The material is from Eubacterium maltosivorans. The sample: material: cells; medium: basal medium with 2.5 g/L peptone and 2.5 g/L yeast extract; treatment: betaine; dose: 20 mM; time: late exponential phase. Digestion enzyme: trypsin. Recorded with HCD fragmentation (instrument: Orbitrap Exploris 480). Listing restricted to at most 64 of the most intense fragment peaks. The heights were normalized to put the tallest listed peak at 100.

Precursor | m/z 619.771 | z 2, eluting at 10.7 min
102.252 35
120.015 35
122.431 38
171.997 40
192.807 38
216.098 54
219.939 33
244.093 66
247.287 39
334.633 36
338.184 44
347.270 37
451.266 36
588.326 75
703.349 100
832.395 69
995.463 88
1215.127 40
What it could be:
#1 NEYEDHIYR (0.90)
Elemental formula: C54H75N15O19
Theoretical neutral mass: 1237.5364 Da
Share of listed intensity explained: 59%
Bond coverage: 6 of 8
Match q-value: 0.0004
From protein: NADH-quinone oxidoreductase subunit NuoF (CPZ25_006595, A0A4P9C6A1)
Position in protein: 509-517
Observed mass: 1237.527 Da
Order not shown by the fragments: N1-E2, Y8-R9
Peak identities: y2 338.184; y3 451.266; y4 588.326; y5 703.349; y6 832.395; y7 995.463; b2 244.093; a2 216.098